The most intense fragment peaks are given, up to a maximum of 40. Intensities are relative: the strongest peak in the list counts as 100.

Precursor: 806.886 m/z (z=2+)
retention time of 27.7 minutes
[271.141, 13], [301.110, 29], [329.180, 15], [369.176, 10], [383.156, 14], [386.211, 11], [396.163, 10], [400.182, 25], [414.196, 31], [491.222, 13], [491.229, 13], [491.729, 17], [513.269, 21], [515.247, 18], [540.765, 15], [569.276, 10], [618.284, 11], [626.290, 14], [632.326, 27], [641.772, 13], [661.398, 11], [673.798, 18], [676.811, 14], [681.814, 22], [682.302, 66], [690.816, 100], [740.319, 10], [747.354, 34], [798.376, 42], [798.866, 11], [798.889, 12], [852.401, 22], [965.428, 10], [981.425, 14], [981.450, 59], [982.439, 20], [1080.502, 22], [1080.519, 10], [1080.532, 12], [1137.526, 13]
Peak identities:
271.141  internal VGN
400.182  internal EVGN
491.229  b(8)^2
515.247  y(5)-H2O
540.765  b(9)^2
569.276  b(10)^2
626.290  b(11)^2
632.326  y(6)
681.814  b(12)-H2O^2
682.302  b(12)-NH3^2
690.816  b(12)^2
747.354  b(13)^2
798.376  p-NH3^2
852.401  b(7)
981.450  b(8)
1080.519  b(9)
1137.526  b(10)
Possible sequences:
* QVHMDQLEVGNELT, 99%
Mods: none; Molecular formula: C67H109N19O25S; Monoisotopic mass: 1611.7563 Da; Explained intensity: 59%; Precursor neutral mass: 1611.757 Da; Order taken from the database: Q1-L7

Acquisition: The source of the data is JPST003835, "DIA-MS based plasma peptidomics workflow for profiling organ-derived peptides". Derived from Mus musculus. Conditions of this sample: material: muscle; extract: endogenous peptide extract. No protease step here; the peptides were measured undigested. Measurements were performed with timsTOF HT as the instrument.